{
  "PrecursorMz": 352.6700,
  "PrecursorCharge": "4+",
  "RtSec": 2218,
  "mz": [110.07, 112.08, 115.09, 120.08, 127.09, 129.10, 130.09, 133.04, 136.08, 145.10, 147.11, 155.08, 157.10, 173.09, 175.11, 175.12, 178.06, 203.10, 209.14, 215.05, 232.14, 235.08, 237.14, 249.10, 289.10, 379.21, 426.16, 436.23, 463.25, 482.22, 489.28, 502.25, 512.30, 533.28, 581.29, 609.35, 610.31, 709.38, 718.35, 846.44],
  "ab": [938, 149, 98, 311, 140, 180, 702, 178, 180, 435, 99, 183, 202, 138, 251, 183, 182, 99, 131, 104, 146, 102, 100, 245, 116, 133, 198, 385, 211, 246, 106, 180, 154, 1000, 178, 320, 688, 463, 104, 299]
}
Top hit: TTAC(cam)QHVFC(cam)RK
Reliability: 99%
Modified residues: carbamidomethylation on C4 and carbamidomethylation on C9
Error: -2.7 ppm
Intensity explained: 54%
Source protein: E3 ubiquitin-protein ligase RNF138 (RNF138, Q8WVD3)
Residues: 31-41
Taxon: Homo sapiens
Neutral mass: 1406.651 Da
Peak assignments:
- imm H, 110.07
- imm F, 120.08
- y1-H2O, 129.10
- y1-NH3, 130.09
- imm C(cam), 133.04
- int TA-CO, 145.10
- y1, 147.11
- int TA-H2O, 155.08
- int TA, 173.09
- a2, 175.11
- b2, 203.10
- y5(3+), 237.14
- int C(cam)Q, 289.10
- int C(cam)QH, 426.16
- y3, 463.25
- y4, 610.31
- y5, 709.38
- y6, 846.44

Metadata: Organism: Homo sapiens. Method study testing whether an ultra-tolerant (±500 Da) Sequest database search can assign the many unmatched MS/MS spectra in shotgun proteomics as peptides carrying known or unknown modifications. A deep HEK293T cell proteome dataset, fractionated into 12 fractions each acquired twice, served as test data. Sample conditions: strain: HEK293T; material: cells; method: Q Exactive, data-dependent MS/MS. Enzymatic digestion was performed using trypsin. Which fragmentation method? HCD.